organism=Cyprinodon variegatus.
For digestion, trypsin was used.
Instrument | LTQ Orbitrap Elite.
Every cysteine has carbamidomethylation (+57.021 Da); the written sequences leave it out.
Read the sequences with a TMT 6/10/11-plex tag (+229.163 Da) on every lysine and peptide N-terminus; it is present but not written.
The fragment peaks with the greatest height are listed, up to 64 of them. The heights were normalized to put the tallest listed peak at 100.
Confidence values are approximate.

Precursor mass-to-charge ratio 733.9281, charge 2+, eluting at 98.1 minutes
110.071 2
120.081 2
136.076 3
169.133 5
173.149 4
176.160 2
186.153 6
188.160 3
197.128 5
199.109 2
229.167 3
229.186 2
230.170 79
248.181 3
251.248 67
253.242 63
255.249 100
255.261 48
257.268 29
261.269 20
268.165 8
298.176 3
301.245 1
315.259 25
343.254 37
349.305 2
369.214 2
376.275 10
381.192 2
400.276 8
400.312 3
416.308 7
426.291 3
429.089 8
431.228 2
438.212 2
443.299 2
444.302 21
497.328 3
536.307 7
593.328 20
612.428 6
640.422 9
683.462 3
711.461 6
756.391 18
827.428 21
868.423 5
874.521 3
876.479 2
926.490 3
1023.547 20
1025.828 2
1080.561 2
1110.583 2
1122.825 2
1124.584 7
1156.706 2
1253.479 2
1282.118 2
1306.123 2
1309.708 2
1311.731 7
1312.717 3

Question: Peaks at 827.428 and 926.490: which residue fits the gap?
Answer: The two peaks differ by 99.062; this matches valine (V), residue mass 99.068.

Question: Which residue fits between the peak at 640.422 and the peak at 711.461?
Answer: They sit 71.039 apart, and that matches alanine (A) (residue mass 71.037).

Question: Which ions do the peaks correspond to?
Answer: 376.275 y1, 536.307 y2, 593.328 y3, 756.391 y4, 827.428 y5, 926.490 y6, 1023.547 y7, 343.254 b1, 444.302 b2, 640.422 b4, 711.461 b5, 874.521 b6, 426.291 b2-H2O, 315.259 a1, 416.308 a2, 612.428 a4, 683.462 a5, 268.165 int(PVA), 298.176 int(TPV), 369.214 int(TPVA), 431.228 int(PVAY), 136.076 Y immonium, 230.170 cleaved tag

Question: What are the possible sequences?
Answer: LTPVAYGCK (secure)

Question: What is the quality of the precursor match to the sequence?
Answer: Theoretical m/z = 733.9257, thus error = +3.3 ppm.

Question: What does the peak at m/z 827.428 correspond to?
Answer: Ion: y5. m/z: 827.428. Corresponds to the last 5 residues (AYGCK), charge 1+.

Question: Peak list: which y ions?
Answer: y1, y2, y3, y4, y5, y6 and y7.

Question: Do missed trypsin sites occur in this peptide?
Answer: No missed cleavages.